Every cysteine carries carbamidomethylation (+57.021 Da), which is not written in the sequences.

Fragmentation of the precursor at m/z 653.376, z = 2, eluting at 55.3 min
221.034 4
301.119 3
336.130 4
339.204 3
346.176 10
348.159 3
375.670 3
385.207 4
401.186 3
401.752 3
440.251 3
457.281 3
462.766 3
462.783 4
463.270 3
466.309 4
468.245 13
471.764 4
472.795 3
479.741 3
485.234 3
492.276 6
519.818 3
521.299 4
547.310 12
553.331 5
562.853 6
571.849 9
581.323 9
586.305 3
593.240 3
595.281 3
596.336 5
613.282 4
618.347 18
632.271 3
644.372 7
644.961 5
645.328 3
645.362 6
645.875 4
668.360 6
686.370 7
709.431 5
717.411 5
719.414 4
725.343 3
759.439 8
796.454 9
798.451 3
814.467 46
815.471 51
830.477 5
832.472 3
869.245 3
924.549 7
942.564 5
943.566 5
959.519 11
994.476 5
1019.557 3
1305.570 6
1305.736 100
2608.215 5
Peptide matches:
#1 YSLKPVAAELSK (0.99)
Formula: C60H100N14O18 | Theoretical neutral mass: 1304.7340 Da | Matched intensity: 58% | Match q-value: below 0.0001 | Observed mass: 1304.737 Da | Order not shown by the fragments: S2-L3, L10-K12
Ion assignments: 339.204 -> internal PVAA, 346.176 -> b3-H2O, 385.207 -> internal AAEL, 462.783 -> y9-H2O++, 463.270 -> y9-NH3++, 468.245 -> internal PVAAE, 492.276 -> b4, 519.818 -> y10-NH3++, 547.310 -> y5, 571.849 -> y11++, 618.347 -> y6, 644.372 -> precursor-H2O++, 717.411 -> y7, 759.439 -> b7, 796.454 -> y8-H2O, 814.467 -> y8, 830.477 -> b8, 924.549 -> y9-H2O, 942.564 -> y9, 943.566 -> y9 iso1, 959.519 -> b9, 1305.736 -> precursor

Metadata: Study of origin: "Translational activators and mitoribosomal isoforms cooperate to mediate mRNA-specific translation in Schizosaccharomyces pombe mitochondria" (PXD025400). The sample originates from Schizosaccharomyces pombe 927. The sample: material: mitochondria; extract: anti-cMyc immunoprecipitate. The protease here was trypsin. The instrument in this experiment was timsTOF Pro.